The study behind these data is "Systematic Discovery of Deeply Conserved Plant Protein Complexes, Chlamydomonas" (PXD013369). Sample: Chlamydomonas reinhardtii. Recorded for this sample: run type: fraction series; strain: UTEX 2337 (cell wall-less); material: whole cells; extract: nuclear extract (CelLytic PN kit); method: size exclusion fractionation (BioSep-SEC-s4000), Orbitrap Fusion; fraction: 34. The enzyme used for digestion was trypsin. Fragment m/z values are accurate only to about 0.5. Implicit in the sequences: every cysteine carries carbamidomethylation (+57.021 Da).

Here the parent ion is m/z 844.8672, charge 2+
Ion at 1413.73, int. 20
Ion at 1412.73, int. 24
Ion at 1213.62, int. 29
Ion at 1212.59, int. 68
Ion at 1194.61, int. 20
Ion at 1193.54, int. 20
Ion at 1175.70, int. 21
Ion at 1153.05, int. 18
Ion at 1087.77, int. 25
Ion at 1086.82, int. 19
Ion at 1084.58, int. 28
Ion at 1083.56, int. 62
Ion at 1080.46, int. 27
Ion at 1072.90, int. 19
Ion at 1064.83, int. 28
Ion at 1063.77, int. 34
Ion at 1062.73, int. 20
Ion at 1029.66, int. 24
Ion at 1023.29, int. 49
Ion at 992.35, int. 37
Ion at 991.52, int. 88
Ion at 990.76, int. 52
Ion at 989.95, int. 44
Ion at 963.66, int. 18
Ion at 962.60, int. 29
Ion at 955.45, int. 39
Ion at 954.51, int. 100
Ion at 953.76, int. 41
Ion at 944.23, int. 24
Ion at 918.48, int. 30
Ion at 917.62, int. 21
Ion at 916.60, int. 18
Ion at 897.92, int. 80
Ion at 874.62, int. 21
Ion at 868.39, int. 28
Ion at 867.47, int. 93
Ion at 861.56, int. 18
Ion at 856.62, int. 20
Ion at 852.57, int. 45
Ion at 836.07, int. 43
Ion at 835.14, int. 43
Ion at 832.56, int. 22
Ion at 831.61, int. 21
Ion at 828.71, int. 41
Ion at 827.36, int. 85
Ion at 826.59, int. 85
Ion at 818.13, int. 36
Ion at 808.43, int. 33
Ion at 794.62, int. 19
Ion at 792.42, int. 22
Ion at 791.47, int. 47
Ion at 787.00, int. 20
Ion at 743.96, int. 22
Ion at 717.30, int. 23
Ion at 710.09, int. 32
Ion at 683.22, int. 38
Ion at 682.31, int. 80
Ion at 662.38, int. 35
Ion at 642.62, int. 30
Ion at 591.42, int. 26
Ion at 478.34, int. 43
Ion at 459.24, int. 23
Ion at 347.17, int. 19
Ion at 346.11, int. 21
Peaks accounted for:
- y4, 478.34
- y5, 591.42
- y6, 662.38
- y7, 791.47
- y8, 954.51
- y9, 1083.56
- y10, 1212.59
- y12, 1412.73
- b3-H2O, 346.11
- b4-H2O, 459.24
- b6-H2O, 717.30
- b9-H2O, 1080.46
- b10-H2O, 1193.54
- y7 M+1, 792.42
- y8 M+1, 955.45
- y9 M+1, 1084.58
- y10 M+1, 1213.62
Best match: EM(+15.99)SLEEYEALMAEK (almost certain, 99%)
Formula: C71H113N15O28S2
Intensity explained: 28%
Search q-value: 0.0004